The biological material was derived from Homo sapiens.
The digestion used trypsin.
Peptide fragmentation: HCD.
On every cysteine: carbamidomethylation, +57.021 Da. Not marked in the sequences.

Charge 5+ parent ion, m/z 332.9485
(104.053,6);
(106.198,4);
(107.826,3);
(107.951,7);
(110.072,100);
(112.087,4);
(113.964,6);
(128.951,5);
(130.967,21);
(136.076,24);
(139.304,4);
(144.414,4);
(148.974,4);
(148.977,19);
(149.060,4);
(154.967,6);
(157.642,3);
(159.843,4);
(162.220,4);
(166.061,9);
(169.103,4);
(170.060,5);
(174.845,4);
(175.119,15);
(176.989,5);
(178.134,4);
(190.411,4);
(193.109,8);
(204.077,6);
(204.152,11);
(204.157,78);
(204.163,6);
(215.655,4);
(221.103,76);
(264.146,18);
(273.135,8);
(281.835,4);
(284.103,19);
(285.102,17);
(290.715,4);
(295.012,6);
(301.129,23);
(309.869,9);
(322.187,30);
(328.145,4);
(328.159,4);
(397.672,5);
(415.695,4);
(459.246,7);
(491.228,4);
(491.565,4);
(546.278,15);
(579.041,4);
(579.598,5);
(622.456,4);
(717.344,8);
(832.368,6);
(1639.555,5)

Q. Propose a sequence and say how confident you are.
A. HM(ox)MYHLDGNSHFR
Assignment confidence: 98%

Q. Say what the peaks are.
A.
- y1, 175.119
- y2, 322.187
- y3, 459.246
- y4, 546.278
- y6, 717.344
- y7, 832.368
- b2, 285.102
- b2-CH4SO, 221.103
- imm M, 104.053
- imm H, 110.072
- imm R-NH3, 112.087
- imm Y, 136.076

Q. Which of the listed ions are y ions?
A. y1, y2, y3, y4, y6 and y7.

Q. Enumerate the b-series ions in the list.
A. b2.

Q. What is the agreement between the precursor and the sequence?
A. Against the calculated m/z of 332.9480, the error is +1.6 ppm.